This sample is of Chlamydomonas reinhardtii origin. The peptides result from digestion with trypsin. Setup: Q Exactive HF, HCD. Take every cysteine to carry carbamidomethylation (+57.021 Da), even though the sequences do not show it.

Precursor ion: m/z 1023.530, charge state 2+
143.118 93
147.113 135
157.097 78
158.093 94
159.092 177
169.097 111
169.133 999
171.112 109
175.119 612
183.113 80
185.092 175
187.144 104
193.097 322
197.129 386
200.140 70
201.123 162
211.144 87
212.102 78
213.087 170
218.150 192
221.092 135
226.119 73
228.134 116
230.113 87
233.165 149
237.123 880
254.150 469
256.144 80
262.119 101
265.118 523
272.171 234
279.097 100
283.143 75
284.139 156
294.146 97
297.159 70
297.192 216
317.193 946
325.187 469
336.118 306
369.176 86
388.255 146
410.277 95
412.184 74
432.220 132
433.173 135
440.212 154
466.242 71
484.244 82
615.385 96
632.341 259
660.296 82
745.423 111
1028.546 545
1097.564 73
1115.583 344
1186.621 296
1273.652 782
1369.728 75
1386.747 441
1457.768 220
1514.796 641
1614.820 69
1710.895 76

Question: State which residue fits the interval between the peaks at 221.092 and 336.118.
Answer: Between the peaks lies a gap of 115.026, matching aspartate (D), for which the residue mass is 115.027.

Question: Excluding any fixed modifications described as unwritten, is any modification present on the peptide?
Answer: None to report.

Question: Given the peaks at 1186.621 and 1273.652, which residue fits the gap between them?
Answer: Taking the difference yields 87.031, in agreement with serine (S), residue mass 87.032.

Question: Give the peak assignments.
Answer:
m/z 157.10: int. VG
m/z 158.09: y1-NH3
m/z 159.09: imm W
m/z 169.13: int. PV-CO
m/z 175.12: y1
m/z 183.11: int. LS-H2O
m/z 185.09: int. SP
m/z 193.10: a2
m/z 197.13: int. PV
m/z 201.12: int. LS
m/z 213.09: int. DP
m/z 221.09: b2
m/z 228.13: int. VGA
m/z 254.15: int. PVG
m/z 256.14: int. PW-CO
m/z 279.10: int. YD
m/z 284.14: int. PW
m/z 317.19: y3
m/z 325.19: int. PVGA
m/z 336.12: b3
m/z 369.18: int. DPVG
m/z 432.22: y4
m/z 433.17: b4
m/z 632.34: y6
m/z 660.30: b7
m/z 745.42: y7
m/z 1028.55: y9
m/z 1097.56: y10-H2O
m/z 1115.58: y10
m/z 1186.62: y11
m/z 1273.65: y12
m/z 1369.73: y13-NH3
m/z 1386.75: y13
m/z 1457.77: y14
m/z 1514.80: y15
m/z 1614.82: b16
m/z 1710.90: y17

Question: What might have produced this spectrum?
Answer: GYDPVGALSASPWISLDAAR
Certainty: confident, 99%

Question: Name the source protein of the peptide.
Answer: Uncharacterized protein (CHLRE_12g555378v5, A0A2K3D742), residues 889 to 908.

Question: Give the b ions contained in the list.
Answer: b2, b3, b4, b7 and b16.